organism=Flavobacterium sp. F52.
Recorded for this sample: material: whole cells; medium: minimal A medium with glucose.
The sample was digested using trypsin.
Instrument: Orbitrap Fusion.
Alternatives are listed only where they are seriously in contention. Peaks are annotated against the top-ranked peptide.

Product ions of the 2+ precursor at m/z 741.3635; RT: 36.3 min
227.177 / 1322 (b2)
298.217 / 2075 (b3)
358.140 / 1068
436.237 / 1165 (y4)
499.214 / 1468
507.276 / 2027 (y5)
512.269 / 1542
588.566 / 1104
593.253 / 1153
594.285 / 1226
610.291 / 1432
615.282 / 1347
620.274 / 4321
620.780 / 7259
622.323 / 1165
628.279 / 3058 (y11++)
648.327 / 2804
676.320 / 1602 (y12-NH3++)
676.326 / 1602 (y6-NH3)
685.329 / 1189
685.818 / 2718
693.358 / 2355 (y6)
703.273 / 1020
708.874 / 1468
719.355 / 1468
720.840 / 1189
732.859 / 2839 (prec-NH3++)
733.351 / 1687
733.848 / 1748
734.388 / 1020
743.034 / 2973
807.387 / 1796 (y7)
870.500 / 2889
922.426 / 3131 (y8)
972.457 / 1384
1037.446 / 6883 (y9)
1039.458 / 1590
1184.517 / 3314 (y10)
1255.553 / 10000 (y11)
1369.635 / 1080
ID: IIAFDDNWATSTK
Match probability: 99%
Alternatives: -
Modified residues: none | Backbone bonds with an ion: 8 of 12 | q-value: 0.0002